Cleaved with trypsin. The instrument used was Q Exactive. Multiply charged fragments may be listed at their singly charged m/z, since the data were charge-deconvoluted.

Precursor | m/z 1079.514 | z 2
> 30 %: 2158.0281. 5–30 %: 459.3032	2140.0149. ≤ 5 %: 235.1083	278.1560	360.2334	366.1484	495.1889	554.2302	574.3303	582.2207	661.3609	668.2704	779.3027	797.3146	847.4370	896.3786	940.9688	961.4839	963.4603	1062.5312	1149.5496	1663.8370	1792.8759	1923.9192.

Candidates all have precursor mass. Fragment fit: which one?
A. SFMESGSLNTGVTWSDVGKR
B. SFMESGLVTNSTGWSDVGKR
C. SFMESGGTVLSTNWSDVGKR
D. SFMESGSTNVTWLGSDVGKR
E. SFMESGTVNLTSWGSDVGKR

C
The counts of b and y ions that match are 12 for A, 12 for B, 17 for C, 11 for D and 11 for E.

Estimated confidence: high
Explained peaks:
y3: 360.2334
y4: 459.3032
y5: 574.3303
y6: 661.3609
y7: 847.4370
y8: 961.4839
y9: 1062.5312
y10: 1149.5496
y16: 1663.8370
y17: 1792.8759
y18: 1923.9192
b2: 235.1083
b3: 366.1484
b4: 495.1889
b5: 582.2207
b8: 797.3146
b9: 896.3786
b8-H2O: 779.3027
a5: 554.2302
precursor: 2158.0281